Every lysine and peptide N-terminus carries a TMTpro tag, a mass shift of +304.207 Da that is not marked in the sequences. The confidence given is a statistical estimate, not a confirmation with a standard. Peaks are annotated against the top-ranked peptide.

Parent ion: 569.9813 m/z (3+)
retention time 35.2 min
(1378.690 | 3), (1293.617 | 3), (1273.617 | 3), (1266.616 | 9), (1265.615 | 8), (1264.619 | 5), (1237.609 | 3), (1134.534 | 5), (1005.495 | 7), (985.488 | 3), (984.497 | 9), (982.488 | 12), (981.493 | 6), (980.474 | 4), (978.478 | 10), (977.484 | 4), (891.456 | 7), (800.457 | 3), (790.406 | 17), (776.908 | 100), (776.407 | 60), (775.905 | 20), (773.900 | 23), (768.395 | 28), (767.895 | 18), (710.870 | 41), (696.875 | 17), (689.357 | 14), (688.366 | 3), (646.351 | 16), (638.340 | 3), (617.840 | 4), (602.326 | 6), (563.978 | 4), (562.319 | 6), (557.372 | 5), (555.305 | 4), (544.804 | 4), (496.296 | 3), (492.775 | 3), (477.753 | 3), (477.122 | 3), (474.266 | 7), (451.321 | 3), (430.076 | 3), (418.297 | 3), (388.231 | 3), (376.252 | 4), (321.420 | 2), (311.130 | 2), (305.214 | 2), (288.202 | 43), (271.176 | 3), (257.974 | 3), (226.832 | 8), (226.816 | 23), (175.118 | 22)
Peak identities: [(175.118, "y1 +R"), (288.202, "y2 +I"), (474.266, "y4 +GE"), (602.326, "y5 +Q"), (689.357, "y6 +S"), (790.406, "y7 +T"), (891.456, "y8 +T"), (1005.495, "y9 +N"), (1134.534, "y10 +E"), (418.297, "b1 +L"), (617.840, "b8^2"), (646.351, "b9^2 +G"), (710.870, "b10^2 +E"), (271.176, "y2-NH3"), (1273.617, "y11-NH3"), (557.372, "b2-NH3"), (800.457, "b4-NH3"), (544.804, "b7-H2O^2"), (563.978, "prec-H2O^3"), (305.214, "intact tag")]
Peptide: LRENTTSQGEIR
Certainty: secure, 99%
Modified residues: only the fixed ones | Formula: C64[13C]7H123N21[15N]2O25 | Matched intensity: 34% | Bonds covered: 11 of 11 | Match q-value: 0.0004 | Order not fixed by the main ion series: none

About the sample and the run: Digest: trypsin. The data come from Orbitrap Fusion Lumos.